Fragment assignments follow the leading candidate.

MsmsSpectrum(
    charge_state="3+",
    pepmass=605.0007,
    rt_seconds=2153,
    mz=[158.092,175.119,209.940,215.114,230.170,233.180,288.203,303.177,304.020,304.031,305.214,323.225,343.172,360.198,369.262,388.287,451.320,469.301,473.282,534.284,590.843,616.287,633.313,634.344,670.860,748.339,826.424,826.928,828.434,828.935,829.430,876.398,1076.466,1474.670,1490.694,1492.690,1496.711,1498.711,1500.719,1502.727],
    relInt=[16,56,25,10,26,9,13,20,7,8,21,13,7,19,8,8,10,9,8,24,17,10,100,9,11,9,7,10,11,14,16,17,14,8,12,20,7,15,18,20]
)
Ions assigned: y1-NH3 at 158.092, y1 at 175.119, y2-NH3 at 215.114, y3 at 303.177, whole tag at 305.214, y4-NH3 at 343.172, y4 at 360.198, b1(2+) at 369.262, b3(2+) at 469.301, y5 at 473.282, b5(2+) at 590.843, y6-NH3 at 616.287, y6 at 633.313, b6(2+) at 670.860, y7 at 748.339, y8 at 876.398
Best match: [+304.2071]-K[+304.2071]AEQDC[+57.0215]IGAGR
Conf.: 99%
Modifications: a TMTpro tag on the N-terminus, a TMTpro tag on K1 and carbamidomethylation on C6; Precursor mass error: -0.4 ppm; Cleavages seen: 8 of 10; Protein match: Cytochrome P450 4V2 (Cyp4v2, A2RRT9); Location: 277-287; Organism: Rattus norvegicus; Order taken from the database: A2-E3, A9-G10

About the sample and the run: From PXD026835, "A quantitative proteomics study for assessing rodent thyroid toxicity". The sample is from Rattus norvegicus. Sample conditions: strain: Wistar (RjHan:WI), male; material: liver; fraction: 2. Digestion protease: trypsin. Mass spectrometer: Q Exactive HF. Fragmentation method: HCD.